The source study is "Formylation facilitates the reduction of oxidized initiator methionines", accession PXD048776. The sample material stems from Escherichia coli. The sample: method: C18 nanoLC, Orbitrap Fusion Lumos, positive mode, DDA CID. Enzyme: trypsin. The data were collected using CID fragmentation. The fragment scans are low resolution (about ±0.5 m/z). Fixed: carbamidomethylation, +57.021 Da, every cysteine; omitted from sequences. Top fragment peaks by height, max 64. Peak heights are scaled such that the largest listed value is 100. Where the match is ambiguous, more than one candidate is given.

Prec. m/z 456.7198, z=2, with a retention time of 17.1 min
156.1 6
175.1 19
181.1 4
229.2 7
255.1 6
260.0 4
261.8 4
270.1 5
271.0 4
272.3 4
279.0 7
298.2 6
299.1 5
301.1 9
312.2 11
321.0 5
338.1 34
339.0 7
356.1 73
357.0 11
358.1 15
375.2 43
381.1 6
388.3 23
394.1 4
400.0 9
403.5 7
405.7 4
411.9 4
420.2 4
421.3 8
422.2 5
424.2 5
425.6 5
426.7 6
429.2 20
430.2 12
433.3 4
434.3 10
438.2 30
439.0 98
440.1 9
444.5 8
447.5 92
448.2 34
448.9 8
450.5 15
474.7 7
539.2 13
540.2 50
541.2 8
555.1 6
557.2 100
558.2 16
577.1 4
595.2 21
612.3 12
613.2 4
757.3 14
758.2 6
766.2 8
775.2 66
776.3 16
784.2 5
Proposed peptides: {"HW(+31.99)QAGPGK": "90%"}
PTMs: dioxidation on W2
Formula: C40H57N13O12
Calculated mass: 911.4250 Da
Matched intensity: 51%
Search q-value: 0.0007
Protein match: Aldehyde reductase YahK (yahK, P75691)
Position in protein: 169-176
Order not fixed by the main ion series: P6-G7
Fragment assignments: y3 at 301.1 | b2-H2O at 338.1 | b2 at 356.1 | b2 isotope at 357.0 | y4 at 358.1 | y7++ at 388.3 | y5 at 429.2 | p-H2O++ at 447.5 | y6-H2O at 539.2 | b4 at 555.1 | y6 at 557.2 | y6 isotope at 558.2 | b5-NH3 at 595.2 | b5 at 612.3 | b5 isotope at 613.2 | y7-H2O at 757.3 | b7 at 766.2 | y7 at 775.2 | y7 isotope at 776.3